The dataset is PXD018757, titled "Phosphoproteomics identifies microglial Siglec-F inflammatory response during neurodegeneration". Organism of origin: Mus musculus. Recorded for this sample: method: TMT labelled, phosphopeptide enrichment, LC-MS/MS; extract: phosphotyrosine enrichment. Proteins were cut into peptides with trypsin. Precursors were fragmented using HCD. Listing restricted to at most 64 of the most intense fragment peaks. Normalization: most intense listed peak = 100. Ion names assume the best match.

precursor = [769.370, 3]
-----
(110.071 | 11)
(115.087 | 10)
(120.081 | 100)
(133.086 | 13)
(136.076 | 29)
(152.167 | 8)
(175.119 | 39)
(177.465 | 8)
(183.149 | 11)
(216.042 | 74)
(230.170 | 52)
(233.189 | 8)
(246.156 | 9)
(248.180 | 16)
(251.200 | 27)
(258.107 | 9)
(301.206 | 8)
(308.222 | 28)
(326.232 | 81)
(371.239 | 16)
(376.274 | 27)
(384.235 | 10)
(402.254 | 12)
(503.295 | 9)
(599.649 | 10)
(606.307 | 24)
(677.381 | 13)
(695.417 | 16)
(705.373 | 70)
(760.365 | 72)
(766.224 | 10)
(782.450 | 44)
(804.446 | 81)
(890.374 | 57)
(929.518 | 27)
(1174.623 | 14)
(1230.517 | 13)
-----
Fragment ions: 120.081 [immonium F] | 136.076 [immonium Y] | 175.119 [y1] | 216.042 [immonium Y(ph)] | 230.170 [intact tag] | 301.206 [b1] | 371.239 [y3] | 402.254 [b2] | 695.417 [y6] | 760.365 [b5] | 782.450 [y7] | 929.518 [y8] | 1230.517 [b8]
Peptide: [+229.1629]-ATENDIY[+79.9663]NFFSPLNPVR
P(correct): 99%
Modified residues: a TMT 6/10/11-plex tag on the N-terminus and phosphorylation on Y7; Intensity explained: 47%; Backbone bonds with an ion: 9 of 16; Stretches of unproven order: E3-D5, I6-N8, P12-N14, P15-V16